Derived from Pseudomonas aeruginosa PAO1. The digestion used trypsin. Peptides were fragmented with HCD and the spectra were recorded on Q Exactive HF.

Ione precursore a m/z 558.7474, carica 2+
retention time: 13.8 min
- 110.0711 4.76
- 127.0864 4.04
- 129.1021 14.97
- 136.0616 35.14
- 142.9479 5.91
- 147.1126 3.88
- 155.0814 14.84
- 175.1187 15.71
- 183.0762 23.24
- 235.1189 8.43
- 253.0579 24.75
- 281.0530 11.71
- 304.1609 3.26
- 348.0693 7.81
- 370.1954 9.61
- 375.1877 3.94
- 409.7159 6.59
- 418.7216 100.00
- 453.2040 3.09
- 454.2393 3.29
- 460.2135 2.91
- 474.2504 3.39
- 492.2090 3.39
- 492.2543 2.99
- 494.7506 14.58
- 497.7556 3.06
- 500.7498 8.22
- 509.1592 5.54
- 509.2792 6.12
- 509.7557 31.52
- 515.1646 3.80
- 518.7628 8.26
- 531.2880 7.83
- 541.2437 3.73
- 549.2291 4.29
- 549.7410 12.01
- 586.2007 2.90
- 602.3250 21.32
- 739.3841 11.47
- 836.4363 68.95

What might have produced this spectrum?
  (ac)-S(ph)APHAQVER, firm

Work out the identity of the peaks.
418.7216 -> y7++ | 836.4363 -> y7 | 509.7557 -> precursor-H3PO4++ | 253.0579 -> a2 | 183.0762 -> b2-H3PO4 | 602.3250 -> y5 | 175.1187 -> y1 | 549.7410 -> precursor-H2O++ | 281.0530 -> b2 | 739.3841 -> y6 | 370.1954 -> y6++ | 235.1189 -> internal PH | 531.2880 -> y4 | 409.7159 -> y7-H2O++ | 110.0711 -> H immonium | 515.1646 -> b4 | 454.2393 -> y8++ | 304.1609 -> y2 | 586.2007 -> b5

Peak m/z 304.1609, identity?
m/z 304.1609 is identified as y2, representing the last 2 residues (ER), charge 1+.

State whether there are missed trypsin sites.
No missed sites.